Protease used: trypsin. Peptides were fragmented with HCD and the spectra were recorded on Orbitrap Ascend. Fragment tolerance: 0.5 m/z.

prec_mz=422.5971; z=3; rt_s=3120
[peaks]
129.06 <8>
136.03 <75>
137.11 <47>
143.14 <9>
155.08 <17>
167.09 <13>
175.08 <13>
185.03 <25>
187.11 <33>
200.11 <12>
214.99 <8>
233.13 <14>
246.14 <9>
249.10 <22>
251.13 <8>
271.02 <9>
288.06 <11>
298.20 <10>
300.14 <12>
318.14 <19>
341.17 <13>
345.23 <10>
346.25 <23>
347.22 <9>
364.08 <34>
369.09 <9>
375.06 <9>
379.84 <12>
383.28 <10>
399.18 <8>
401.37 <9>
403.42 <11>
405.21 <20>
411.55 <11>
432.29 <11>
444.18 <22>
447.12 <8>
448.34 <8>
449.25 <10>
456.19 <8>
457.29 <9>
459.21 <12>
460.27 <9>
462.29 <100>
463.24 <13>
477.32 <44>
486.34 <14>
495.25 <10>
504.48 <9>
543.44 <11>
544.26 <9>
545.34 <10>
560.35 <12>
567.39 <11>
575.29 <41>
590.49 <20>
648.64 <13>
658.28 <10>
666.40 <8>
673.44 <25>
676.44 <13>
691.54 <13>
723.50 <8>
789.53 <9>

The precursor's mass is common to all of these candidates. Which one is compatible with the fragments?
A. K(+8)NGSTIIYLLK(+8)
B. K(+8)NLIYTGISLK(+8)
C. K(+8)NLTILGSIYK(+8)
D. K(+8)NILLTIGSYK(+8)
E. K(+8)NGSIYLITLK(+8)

Answer: D (K(+8)NILLTIGSYK(+8)).

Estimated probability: 0.99
Interpreted peaks: y4 = 462.29, imm(Y) = 136.03, b4 = 477.32, y5 = 575.29, b3 = 364.08, b6++ or b3-H2O = 346.25, b5 = 590.49, y3 = 405.21, y2 = 318.14, y1 = 155.08, b2-H2O = 233.13, y6 = 676.44, y4 iso1 = 463.24, b6 = 691.54, y5++ = 288.06, y7 = 789.53, b2 = 251.13